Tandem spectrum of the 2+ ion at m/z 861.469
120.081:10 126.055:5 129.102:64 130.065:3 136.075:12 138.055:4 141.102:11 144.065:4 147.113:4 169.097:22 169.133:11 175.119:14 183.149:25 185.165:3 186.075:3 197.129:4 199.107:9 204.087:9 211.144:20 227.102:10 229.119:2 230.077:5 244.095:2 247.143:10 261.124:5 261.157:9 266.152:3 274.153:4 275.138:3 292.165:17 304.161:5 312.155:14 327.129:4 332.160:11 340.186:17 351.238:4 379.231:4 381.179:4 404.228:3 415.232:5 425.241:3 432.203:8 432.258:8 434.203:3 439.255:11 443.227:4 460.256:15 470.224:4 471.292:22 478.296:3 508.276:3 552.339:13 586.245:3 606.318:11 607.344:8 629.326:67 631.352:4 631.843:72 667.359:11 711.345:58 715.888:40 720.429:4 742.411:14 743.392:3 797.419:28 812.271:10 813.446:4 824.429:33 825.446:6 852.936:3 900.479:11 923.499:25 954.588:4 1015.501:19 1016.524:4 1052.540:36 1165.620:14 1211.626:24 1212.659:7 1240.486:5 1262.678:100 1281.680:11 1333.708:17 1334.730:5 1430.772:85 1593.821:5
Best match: KYPAPLEVLPYFER (99%)
Modified residues: none | Formula: C84H124N18O21 | Monoisotopic mass: 1720.9188 Da | Share of listed intensity explained: 63% | Bond coverage: 11 of 13 | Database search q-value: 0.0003 | Observed mass: 1720.923 Da
Assignments: y10 = 1262.678, y12 = 1430.772, y10^2+ = 631.843, y5 = 711.345, y12^2+ = 715.888, y8 = 1052.540, y6 = 824.429, y13^2+ = 797.419, int PL-28 = 183.149, y7 = 923.499, int PA = 169.097, int PL = 211.144, b2 = 292.165, int PLE = 340.186, y11 = 1333.708, b4 = 460.256, y9 = 1165.620, y1 = 175.119, int PLEVL = 552.339, immonium Y = 136.075, int YPA = 332.160, y11^2+ = 667.359, int PLEV = 439.255, int PA-28 = 141.102, immonium F = 120.081, int PAPLEV = 607.344, a4 = 432.258, y2 = 304.161, y13 = 1593.821, int YP = 261.124, b2-18 = 274.153, int PAPL = 379.231, b4-17 = 443.227, y3-17 = 434.203, b2-17 = 275.138, int PAPLE = 508.276, int EV = 229.119

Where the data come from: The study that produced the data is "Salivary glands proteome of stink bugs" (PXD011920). Experimental condition: material: salivary glands (mature females); extract: soluble protein, trypsin digest. Protein digestion was performed with trypsin. Run on Q Exactive Plus.